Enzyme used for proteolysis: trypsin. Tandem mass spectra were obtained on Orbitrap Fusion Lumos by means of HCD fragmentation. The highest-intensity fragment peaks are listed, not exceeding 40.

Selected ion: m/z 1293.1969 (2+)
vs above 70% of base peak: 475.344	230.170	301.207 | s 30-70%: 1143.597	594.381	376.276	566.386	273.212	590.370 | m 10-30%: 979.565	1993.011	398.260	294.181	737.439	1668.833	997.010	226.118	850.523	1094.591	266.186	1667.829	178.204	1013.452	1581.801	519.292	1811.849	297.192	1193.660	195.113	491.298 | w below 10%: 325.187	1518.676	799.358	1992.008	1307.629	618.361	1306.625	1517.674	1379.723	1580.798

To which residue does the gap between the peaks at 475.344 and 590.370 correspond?
The step is 115.026; aspartate (D) has residue mass 115.027 and matches it.

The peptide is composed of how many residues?
Its length is 22 residues.

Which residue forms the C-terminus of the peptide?
The residue is lysine (K).

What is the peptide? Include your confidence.
(+229.16)-APPVPGAVSGGSGEVDELFDVK(+229.16) - 99%

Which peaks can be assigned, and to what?
475.344 y2; 230.170 tag ion; 301.207 b1; 594.381 b4; 376.276 y1; 566.386 a4; 273.212 a1; 590.370 y3; 979.565 y6; 398.260 b2; 294.181 int. PPV; 737.439 y4; 1668.833 y14 isotope; 226.118 int. PGA; 850.523 y5; 1094.591 y7; 1667.829 y14; 1581.801 y13 isotope; 519.292 int. PPVPGA; 1193.660 y8; 195.113 int. PP; 325.187 int. VPGA; 1992.008 y18; 1379.723 y10; 1580.798 y13